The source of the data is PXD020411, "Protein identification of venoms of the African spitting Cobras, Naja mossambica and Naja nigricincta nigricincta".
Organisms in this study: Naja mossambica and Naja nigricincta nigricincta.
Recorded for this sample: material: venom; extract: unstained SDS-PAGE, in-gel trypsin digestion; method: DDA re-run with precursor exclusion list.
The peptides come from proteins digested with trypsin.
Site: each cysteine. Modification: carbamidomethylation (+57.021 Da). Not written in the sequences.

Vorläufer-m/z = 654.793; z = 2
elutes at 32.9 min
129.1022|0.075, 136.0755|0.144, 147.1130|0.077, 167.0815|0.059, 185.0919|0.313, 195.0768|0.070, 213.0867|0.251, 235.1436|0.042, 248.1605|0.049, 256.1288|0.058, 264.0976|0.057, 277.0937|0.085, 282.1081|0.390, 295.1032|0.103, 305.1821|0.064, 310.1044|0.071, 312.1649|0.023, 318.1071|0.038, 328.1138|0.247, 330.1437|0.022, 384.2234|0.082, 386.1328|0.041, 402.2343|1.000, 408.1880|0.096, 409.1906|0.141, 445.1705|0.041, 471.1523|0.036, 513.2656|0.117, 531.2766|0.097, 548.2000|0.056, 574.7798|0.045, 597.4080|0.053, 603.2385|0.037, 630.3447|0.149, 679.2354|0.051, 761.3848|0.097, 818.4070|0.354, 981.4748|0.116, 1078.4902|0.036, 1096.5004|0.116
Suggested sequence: DPN[+0.9840]YGMVEPGTK 99%
Molecular formula: C56H85N13O21S; Backbone bonds with an ion: 10 of 11; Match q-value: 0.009
Peak annotations: y1-H2O+ at 129.1022; immonium Y at 136.0755; y1+ at 147.1130; a2+ at 185.0919; b2-H2O+ at 195.0768; b2+ at 213.0867; y2+ at 248.1605; internal-PGT at 256.1288; y3+ at 305.1821; b3-H2O+ at 310.1044; b3+ at 328.1138; y4-H2O+ at 384.2234; y4+ at 402.2343; y5-H2O+ at 513.2656; y5+ at 531.2766; b5+ at 548.2000; y6+ at 630.3447; b6+ at 679.2354; y7+ at 761.3848; y8+ at 818.4070; y9+ at 981.4748; y10-H2O+ at 1078.4902; y10+ at 1096.5004